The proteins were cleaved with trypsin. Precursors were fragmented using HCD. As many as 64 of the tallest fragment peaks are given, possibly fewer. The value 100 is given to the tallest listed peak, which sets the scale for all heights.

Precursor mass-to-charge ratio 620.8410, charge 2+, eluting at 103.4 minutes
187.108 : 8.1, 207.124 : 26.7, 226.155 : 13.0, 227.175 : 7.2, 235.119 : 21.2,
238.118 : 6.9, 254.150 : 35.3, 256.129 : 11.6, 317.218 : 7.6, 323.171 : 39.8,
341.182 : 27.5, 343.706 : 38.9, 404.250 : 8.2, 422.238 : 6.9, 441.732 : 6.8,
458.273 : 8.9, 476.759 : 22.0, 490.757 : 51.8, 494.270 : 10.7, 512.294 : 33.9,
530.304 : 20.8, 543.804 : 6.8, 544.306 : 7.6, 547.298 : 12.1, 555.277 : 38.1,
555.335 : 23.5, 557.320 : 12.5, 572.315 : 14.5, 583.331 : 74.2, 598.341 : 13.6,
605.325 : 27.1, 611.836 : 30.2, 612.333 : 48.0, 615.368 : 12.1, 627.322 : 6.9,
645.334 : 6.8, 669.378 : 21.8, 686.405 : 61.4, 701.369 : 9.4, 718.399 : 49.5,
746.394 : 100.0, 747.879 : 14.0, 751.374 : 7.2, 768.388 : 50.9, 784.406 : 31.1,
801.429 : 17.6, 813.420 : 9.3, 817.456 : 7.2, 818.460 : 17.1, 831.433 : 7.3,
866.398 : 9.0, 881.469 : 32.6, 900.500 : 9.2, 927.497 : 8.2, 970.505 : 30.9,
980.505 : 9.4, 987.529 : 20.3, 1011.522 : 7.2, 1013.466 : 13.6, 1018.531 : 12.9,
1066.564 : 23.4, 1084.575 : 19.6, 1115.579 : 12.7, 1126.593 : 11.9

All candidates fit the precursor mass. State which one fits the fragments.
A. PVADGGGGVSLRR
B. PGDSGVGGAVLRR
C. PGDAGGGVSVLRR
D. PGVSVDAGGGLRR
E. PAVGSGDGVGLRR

Option: D; peptide: PGVSVDAGGGLRR.

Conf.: 99%
Interpreted peaks:
* 187.108 = internal VS
* 226.155 = a3
* 254.150 = b3
* 323.171 = b4-H2O
* 341.182 = b4
* 343.706 = y7(2+)
* 422.238 = b5-H2O
* 494.270 = y10(2+)
* 543.804 = y11(2+)
* 544.306 = y11(2+) iso1
* 555.277 = b6
* 572.315 = y12(2+)
* 598.341 = y6-NH3
* 611.836 = parent-H2O(2+)
* 612.333 = parent-NH3(2+)
* 615.368 = y6
* 669.378 = y7-NH3
* 686.405 = y7
* 784.406 = y8-NH3
* 801.429 = y8
* 900.500 = y9
* 970.505 = y10-NH3
* 987.529 = y10
* 1066.564 = b12
* 1126.593 = y12-NH3